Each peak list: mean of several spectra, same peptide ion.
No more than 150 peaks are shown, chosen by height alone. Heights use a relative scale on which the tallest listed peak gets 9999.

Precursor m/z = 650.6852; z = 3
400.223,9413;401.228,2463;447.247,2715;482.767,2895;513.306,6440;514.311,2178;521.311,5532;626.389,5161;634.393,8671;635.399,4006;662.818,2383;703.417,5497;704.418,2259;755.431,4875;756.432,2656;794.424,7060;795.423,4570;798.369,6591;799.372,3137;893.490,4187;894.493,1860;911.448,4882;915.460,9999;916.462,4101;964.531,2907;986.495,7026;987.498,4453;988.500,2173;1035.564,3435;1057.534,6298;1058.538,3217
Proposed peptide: RAPPVLC(cam)VAAC(cam)ELLGAPR
Reliability: 99%
Molecular formula: C84H144N26O23S2
Share of listed intensity explained: 84%
Bond coverage: 10 of 17
Order taken from the database: R1-V5, G15-R18
Ion assignments: y4 = 400.223, y5 +L = 513.306, y6 +L = 626.389, y7 +E = 755.431, y8 +C(cam) = 915.460, y9 +A = 986.495, y10 +A = 1057.534, b5 = 521.311, b6 +L = 634.393, b7 +C(cam) = 794.424, b8 +V = 893.490, b8²⁺ = 447.247, b9 +A = 964.531, b9²⁺ = 482.767, b10 +A = 1035.564, b12²⁺ +C(cam)E = 662.818, y4+i = 401.228, y5+i = 514.311, b6+i = 635.399, y7+i = 756.432, b7+i = 795.423, b8+i = 894.493, y8+i = 916.462, y9+i = 987.498, y9+2i = 988.500, y10+i = 1058.538

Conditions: Source organism: Zea mays. Tandem mass spectra were obtained by CID.